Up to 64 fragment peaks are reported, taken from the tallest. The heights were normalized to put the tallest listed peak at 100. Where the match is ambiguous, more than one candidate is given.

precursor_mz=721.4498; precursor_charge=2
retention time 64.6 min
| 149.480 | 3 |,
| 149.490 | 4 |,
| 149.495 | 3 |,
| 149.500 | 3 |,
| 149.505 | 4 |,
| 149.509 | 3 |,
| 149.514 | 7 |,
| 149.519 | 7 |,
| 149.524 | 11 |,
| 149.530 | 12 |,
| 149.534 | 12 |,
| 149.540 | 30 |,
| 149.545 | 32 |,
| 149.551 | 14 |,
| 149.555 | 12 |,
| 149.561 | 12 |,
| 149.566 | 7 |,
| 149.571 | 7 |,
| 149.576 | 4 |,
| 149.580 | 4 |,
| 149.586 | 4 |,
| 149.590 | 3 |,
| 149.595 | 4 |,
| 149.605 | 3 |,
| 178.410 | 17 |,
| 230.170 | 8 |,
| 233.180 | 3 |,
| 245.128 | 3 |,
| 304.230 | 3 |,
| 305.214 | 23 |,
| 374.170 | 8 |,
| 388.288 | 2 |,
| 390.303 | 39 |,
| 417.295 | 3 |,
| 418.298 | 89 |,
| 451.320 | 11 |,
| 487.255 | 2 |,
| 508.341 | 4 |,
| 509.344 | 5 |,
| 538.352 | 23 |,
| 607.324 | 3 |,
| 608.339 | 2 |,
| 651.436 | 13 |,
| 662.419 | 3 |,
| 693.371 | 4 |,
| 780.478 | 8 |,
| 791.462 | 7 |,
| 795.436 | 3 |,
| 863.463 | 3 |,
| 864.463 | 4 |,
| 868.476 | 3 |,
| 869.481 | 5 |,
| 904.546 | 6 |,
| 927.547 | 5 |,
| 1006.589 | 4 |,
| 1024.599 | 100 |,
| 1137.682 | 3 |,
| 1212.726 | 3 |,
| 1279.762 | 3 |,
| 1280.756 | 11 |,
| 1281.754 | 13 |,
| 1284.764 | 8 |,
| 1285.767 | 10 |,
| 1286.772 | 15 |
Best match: [+304.2071]-IPFEISK[+304.2071]
Reliability: 0.99
Competing matches: none
Elemental formula: C56[13C]14H114N10[15N]4O17; Precursor error: +0.9 ppm; Matched intensity: 50%; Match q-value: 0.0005; Species: Homo sapiens; Order not shown by the fragments: none
Marked peaks:
  245.128 int(PF)
  305.214 tag ion
  374.170 int(PFE)
  390.303 a1
  418.298 b1
  451.320 y1
  487.255 int(PFEI)
  538.352 y2
  651.436 y3
  662.419 b3
  780.478 y4
  791.462 b4
  904.546 b5
  927.547 y5
  1006.589 y6-H2O
  1024.599 y6

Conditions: The sample material stems from Homo sapiens. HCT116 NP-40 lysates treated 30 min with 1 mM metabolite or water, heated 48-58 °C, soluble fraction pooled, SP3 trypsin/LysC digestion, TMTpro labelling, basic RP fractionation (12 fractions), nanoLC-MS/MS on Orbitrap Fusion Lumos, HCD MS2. The sample: strain: HCT116; material: cell lysate; extract: soluble fraction after 48-58 °C heat gradient; multiplexed treatments: water control, O-acetyl-ADP-ribose, ADP-ribose, nicotinamide, NAD, AMP (1 mM each). Proteolysis was carried out with trypsin. Acquisition: HCD on Orbitrap Fusion Lumos.